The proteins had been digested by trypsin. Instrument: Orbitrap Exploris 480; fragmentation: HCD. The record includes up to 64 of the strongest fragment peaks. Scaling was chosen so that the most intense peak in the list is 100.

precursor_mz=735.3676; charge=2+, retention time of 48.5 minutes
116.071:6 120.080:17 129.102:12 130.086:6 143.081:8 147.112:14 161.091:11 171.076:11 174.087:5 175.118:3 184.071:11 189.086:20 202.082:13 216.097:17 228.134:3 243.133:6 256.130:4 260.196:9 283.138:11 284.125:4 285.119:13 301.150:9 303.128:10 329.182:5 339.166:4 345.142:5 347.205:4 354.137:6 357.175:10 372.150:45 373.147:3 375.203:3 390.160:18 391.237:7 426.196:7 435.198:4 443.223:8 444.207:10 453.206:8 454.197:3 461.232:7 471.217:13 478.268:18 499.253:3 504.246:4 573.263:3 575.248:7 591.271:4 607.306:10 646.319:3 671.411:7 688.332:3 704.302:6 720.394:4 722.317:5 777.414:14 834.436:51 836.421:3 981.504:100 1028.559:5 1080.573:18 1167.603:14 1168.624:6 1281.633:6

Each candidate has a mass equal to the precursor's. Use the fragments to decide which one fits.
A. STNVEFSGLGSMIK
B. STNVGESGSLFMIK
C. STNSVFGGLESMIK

C, STNSVFGGLESMIK.

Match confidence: confident
Assignments:
- 147.112: y1+ +K
- 260.196: y2+ +I
- 391.237: y3+ +M
- 478.268: y4+ +S
- 607.306: y5+ +E
- 720.394: y6+ +L
- 777.414: y7+ +G
- 834.436: y8+ +G
- 981.504: y9+ +F
- 1080.573: y10+ +V
- 1167.603: y11+ +S
- 189.086: b2+ +ST
- 303.128: b3+ +N
- 390.160: b4+ +S
- 129.102: y1-H2O+
- 130.086: y1-NH3+
- 171.076: b2-H2O+
- 285.119: b3-H2O+
- 372.150: b4-H2O+
- 471.217: b5-H2O+
- 161.091: a2+
- 174.087: NS-CO internal
- 184.071: NS-H2O internal
- 202.082: NS internal
- 216.097: TN internal
- 228.134: GGL internal
- 243.133: LE internal
- 283.138: NSV-H2O internal
- 301.150: NSV internal
- 357.175: GGLE internal
- 375.203: FGGL internal
- 120.080: immonium F